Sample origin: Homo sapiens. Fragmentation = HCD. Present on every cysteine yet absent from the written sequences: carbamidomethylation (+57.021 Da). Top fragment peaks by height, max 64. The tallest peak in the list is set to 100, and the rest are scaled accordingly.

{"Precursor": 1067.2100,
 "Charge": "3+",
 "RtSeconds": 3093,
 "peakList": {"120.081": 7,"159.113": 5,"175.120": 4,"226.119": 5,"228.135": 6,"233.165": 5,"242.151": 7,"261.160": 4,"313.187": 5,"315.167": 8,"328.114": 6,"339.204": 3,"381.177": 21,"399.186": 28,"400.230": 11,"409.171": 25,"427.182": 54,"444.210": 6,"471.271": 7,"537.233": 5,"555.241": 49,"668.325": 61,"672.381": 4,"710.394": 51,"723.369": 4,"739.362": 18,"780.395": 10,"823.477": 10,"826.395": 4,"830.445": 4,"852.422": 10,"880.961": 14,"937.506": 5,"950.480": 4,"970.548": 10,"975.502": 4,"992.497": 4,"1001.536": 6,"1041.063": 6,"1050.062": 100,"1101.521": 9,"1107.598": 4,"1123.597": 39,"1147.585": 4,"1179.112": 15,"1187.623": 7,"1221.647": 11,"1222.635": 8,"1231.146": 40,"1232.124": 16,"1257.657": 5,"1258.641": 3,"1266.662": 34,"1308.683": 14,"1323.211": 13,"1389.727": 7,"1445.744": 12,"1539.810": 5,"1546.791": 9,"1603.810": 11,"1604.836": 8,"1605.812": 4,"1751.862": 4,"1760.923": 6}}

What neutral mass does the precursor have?
Take the m/z, subtract 1.00728, multiply what remains by 3, and you get 3198.608 Da.

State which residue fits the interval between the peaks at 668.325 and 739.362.
Measured gap 71.037 versus residue mass 71.037: a match to alanine (A).

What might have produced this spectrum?
[Gln->pyro-Glu]-QESVQLASQFPGAITLTHSGGHFIPAAAPQR
Estimated confidence: confident

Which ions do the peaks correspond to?
120.081 [Imm-F], 175.120 [y(1)], 226.119 [int PQ], 228.135 [int VQ], 233.165 [int FI-CO], 242.151 [int QL], 261.160 [int FI], 313.187 [int QLA], 315.167 [int SVQ], 328.114 [b(3)], 339.204 [int PGAI], 399.186 [a(4)], 400.230 [y(3)], 409.171 [b(4)-H2O], 427.182 [b(4)], 444.210 [int ESVQ], 471.271 [y(4)], 537.233 [b(5)-H2O], 555.241 [b(5)], 668.325 [b(6)], 710.394 [y(7)], 723.369 [y(14) 2+], 739.362 [b(7)], 823.477 [y(8)], 826.395 [b(8)], 830.445 [y(16) 2+], 880.961 [y(17) 2+], 937.506 [y(18) 2+], 970.548 [y(9)], 1001.536 [y(20) 2+], 1041.063 [y(21)-H2O 2+], 1050.062 [y(21) 2+], 1101.521 [b(10)], 1107.598 [y(10)], 1123.597 [y(22) 2+], 1179.112 [y(23)-NH3 2+], 1187.623 [y(23) 2+], 1221.647 [y(12)], 1222.635 [y(24)-NH3 2+], 1231.146 [y(24) 2+], 1257.657 [y(25)-H2O 2+], 1266.662 [y(25) 2+], 1308.683 [y(13)], 1323.211 [y(26) 2+], 1445.744 [y(14)], 1546.791 [y(15)], 1760.923 [y(17)]

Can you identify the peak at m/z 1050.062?
The ion at m/z 1050.062 is y(21) 2+, corresponding to the last 21 residues (PGAITLTHSGGHFIPAAAPQR), charge 2+.

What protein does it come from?
Esterase OVCA2 (OVCA2, Q8WZ82), residues 185 to 215.

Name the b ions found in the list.
b3, b4, b5, b6, b7, b8 and b10.

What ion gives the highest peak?
The m/z 1050.062 peak is y(21) 2+, meaning the last 21 residues (PGAITLTHSGGHFIPAAAPQR), charge 2+.